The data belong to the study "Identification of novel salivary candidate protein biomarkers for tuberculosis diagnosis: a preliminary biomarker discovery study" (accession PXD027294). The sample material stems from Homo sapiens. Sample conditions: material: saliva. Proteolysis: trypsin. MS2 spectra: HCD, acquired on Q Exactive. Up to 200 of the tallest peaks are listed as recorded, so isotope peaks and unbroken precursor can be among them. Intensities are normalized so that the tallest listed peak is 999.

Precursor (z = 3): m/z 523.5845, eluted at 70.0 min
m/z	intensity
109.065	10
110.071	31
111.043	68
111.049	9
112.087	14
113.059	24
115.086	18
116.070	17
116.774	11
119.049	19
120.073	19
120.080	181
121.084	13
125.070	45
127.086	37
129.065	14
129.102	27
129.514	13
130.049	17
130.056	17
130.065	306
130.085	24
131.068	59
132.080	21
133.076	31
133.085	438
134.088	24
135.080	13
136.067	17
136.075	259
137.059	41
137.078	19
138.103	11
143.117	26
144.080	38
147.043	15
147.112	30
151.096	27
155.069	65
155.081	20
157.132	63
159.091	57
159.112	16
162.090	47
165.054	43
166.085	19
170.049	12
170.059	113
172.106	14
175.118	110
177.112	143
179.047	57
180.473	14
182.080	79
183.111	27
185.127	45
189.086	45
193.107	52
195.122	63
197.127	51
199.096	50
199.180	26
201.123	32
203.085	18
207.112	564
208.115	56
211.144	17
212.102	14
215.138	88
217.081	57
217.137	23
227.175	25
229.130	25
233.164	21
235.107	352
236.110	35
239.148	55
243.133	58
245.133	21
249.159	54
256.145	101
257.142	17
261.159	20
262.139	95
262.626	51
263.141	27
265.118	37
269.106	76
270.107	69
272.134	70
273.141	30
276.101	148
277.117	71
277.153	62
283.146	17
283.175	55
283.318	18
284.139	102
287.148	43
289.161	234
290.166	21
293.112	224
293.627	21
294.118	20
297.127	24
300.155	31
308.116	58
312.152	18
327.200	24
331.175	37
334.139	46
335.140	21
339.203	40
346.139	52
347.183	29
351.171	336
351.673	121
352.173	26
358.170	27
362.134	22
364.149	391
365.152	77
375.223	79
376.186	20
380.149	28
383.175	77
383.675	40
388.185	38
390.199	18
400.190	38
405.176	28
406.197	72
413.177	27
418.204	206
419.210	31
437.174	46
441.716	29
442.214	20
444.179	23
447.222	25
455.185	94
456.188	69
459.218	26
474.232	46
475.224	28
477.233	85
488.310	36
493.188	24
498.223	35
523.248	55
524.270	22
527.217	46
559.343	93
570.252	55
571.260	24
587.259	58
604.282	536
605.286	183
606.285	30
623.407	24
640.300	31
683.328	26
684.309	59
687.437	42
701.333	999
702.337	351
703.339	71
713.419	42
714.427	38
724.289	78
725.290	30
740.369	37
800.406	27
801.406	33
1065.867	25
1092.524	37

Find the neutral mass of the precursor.
1567.732 Da, from (m/z − 1.00728) × 3.

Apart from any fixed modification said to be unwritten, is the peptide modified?
Nope.

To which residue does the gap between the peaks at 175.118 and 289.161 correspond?
The separation is 114.043, consistent with asparagine (N) at residue mass 114.043.

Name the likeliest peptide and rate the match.
1. SFEIYEVPWENR | 99%

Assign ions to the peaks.
112.087 is imm R-NH3 | 120.080 is imm F | 121.084 is imm F M+1 | 136.075 is imm Y | 137.078 is imm Y M+1 | 159.091 is imm W | 175.118 is y1 | 197.127 is internal VP | 207.112 is a2 | 208.115 is a2 M+1 | 215.138 is internal EI-CO | 235.107 is b2 | 236.110 is b2 M+1 | 243.133 is internal EI | 249.159 is internal IY-CO | 256.145 is internal PW-CO | 265.118 is internal YE-CO | 272.134 is y2-NH3 | 273.141 is y2-NH3 M+1 | 277.117 is internal FE | 277.153 is internal IY | 284.139 is internal PW | 289.161 is y2 | 290.166 is y2 M+1 | 293.112 is internal YE | 294.118 is internal YE M+1 | 346.139 is b3-H2O | 351.171 is y5 2+ | 351.673 is y5 2+ M+1 | 352.173 is y5 2+ M+2 | 364.149 is b3 | 365.152 is b3 M+1 | 388.185 is internal EIY-H2O | 390.199 is internal FEI | 400.190 is y3-H2O | 406.197 is internal EIY | 418.204 is y3 | 419.210 is y3 M+1 | 459.218 is b4-H2O | 477.233 is b4 | 587.259 is y4-NH3 | 604.282 is y4 | 605.286 is y4 M+1 | 606.285 is y4 M+2 | 640.300 is b5 | 683.328 is y5-H2O | 684.309 is y5-NH3 | 701.333 is y5 | 702.337 is y5 M+1 | 703.339 is y5 M+2 | 800.406 is y6

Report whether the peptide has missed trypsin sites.
No, none.

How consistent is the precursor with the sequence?
From the calculated m/z, 523.5842, an error of +0.6 ppm follows.

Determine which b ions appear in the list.
b2, b3, b4 and b5.

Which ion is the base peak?
The peak at m/z 701.333 belongs to y5, i.e. the last 5 residues (PWENR), charge 1+.